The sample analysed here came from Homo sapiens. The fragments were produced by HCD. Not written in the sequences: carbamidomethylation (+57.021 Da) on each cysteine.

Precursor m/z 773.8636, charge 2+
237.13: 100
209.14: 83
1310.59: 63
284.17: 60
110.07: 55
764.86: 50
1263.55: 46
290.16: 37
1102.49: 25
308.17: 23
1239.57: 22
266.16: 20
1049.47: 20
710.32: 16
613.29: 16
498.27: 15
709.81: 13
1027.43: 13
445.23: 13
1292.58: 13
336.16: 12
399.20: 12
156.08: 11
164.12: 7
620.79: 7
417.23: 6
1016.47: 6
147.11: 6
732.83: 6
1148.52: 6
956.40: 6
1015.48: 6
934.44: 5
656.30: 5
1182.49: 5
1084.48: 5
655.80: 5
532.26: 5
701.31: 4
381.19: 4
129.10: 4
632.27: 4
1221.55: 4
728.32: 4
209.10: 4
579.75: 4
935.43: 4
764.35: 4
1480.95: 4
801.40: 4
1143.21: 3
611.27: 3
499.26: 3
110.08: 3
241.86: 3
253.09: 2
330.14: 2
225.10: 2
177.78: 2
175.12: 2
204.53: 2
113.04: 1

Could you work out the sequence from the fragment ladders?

From precursor m/z 773.8636 and charge 2+, the neutral mass comes to 1545.713 Da.

From the C-terminus, the y series, with water plus one proton (19.018) as its origin:
y1 147.11: +128.09 = K
y2 284.17: +137.06 = H
y3 399.20: +115.03 = D
y4 498.27: +99.07 = V
y5 613.29: +115.02 = D
y6 728.32: +115.03 = D
y(n) 1015.48: +287.16 = a gap that fits M + R (order open)
y(n) 1102.49: +87.01 = S
y(n) 1239.57: +137.08 = H
y(n) 1310.59: +71.02 = A
Mass difference, last y ion to MH+: 236.13 = a gap that fits H + V (order open)

b ladder as read from the N-terminus, with a proton (1.007) as the base:
b2 237.13: +236.12 = a gap that fits H + V (order open)
b3 308.17: +71.04 = A
b4 445.23: +137.06 = H
b5 532.26: +87.03 = S
b(n) 934.44: +402.18 = a stretch that the mass alone does not identify
b(n) 1049.47: +115.03 = D
b(n) 1148.52: +99.05 = V
b(n) 1263.55: +115.03 = D
From the end of the b ladder to the whole peptide (MH+, less water): 265.16 = a gap that fits H + K (order open)

What the steps support is <gap 236.12>AHS<gap 287.16>DDVDHK; they leave the rest open.

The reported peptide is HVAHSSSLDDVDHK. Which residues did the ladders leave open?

- HV: calculated 236.127, observed 236.12
- SSL: calculated 287.148, observed 287.16
Whole peptide: calculated 1545.717 Da, measured 1545.713.

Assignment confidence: very high, 99%
Peak identities:
mz,ion
237.13,b2
209.14,a2
1310.59,y12
284.17,y2
110.07,imm H
764.86,parent-H2O²⁺
1263.55,b12
290.16,b3-H2O
1102.49,y10
308.17,b3
1239.57,y11
266.16,y2-H2O
1049.47,b10
710.32,y6-H2O
613.29,y5
498.27,y4
445.23,b4
1292.58,y12-H2O
399.20,y3
417.23,a4
1016.47,y9+i
147.11,y1
1148.52,b11
1015.48,y9
934.44,b9
656.30,y12²⁺+i
1084.48,y10-H2O
655.80,y12²⁺
532.26,b5
381.19,y3-H2O
129.10,y1-H2O
1221.55,y11-H2O
728.32,y6
209.10,int AH
801.40,b8-H2O
253.09,int DH
225.10,int HS